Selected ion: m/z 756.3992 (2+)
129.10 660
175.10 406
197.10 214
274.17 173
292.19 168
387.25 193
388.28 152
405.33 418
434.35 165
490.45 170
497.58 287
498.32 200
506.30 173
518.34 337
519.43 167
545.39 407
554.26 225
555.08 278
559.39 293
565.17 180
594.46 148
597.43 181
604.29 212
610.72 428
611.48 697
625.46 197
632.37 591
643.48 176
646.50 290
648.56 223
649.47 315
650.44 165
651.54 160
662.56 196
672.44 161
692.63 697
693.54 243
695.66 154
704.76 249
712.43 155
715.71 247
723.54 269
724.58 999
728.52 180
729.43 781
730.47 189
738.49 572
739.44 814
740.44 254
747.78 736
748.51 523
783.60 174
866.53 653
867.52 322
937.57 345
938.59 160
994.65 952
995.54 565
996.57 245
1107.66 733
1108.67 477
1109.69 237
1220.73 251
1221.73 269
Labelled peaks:
mz,ion
175.10,y1
274.17,b2-18
292.19,b2
387.25,b3-18
405.33,b3
490.45,a4
518.34,b4
559.39,y4
646.50,b6
672.44,y5
692.63,y12^2+
712.43,y6-17
729.43,y6
730.47,y6 isotope
747.78,prec-18^2+
783.60,b7
866.53,y7
867.52,y7 isotope
937.57,y8
938.59,y8 isotope
994.65,y9
995.54,y9 isotope
1107.66,y10
1108.67,y10 isotope
1220.73,y11
Call: KYILGAHGLSHC(cam)R (prob. 0.99)
Modified residues: carbamidomethylation on C12; Elemental formula: C66H106N22O17S; Monoisotopic mass: 1510.7827 Da; Matched intensity: 45%; Bond coverage: 10 of 12; Stretches of unproven order: S10-C12

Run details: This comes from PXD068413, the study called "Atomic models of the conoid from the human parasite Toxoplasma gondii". organism=Toxoplasma gondii. The sample was digested using trypsin. The spectra were recorded on Orbitrap Eclipse. MS2 resolution: low (0.5 m/z tolerance).